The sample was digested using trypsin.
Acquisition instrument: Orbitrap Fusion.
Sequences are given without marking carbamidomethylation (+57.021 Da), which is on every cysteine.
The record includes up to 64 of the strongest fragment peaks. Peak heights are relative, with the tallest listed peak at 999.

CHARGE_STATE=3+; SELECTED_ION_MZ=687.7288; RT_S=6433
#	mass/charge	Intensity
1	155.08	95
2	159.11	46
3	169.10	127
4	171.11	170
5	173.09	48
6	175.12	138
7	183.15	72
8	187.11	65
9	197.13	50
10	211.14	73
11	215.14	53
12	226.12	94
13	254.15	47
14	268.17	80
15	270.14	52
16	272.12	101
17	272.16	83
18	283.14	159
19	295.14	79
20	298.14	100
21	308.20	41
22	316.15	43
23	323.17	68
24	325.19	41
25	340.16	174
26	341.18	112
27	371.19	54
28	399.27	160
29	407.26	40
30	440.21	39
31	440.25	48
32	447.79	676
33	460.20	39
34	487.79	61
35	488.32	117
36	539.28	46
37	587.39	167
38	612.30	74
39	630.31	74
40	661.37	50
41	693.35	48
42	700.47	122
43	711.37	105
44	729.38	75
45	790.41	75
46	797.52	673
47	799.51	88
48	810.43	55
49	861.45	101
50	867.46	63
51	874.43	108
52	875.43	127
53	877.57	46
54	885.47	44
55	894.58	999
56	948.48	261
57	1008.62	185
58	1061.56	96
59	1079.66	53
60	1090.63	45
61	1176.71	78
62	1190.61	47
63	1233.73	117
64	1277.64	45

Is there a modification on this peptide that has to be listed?
No.

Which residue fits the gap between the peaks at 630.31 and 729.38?
The gap comes to 99.07. The residue that fits is valine (V), residue mass 99.07.

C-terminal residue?
Arginine, symbol R.

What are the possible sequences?
VATSVGDVVGPANPPLVTLVR, probability 99%

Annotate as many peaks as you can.
y8 (894.58), y8(2+) (447.79), y7 (797.52), y9 (1008.62), internal GPAN (340.16), b2 (171.11), y5 (587.39), y7(2+) (399.27), internal PAN (283.14), y1 (175.12), internal PA (169.10), y6 (700.47), y4 (488.32), y12 (1233.73), b4-18 (341.18), b8-18 (711.37), internal VGD (272.12), internal GP (155.08), internal GPA (226.12), b3 (272.16), y11 (1176.71), b8 (729.38), b7 (630.31), b7-18 (612.30), internal PL (211.14), internal PL-28 (183.15), internal SV (187.11), b10-18 (867.46), b9-18 (810.43), internal VGDV (371.19), internal TL (215.14), y10 (1079.66), internal TL-18 (197.13), internal AT (173.09), b5-18 (440.25), b3-18 (254.15), internal SV-28 (159.11), b10 (885.47), internal PPL (308.20), internal VGPA (325.19), internal PPLV (407.26)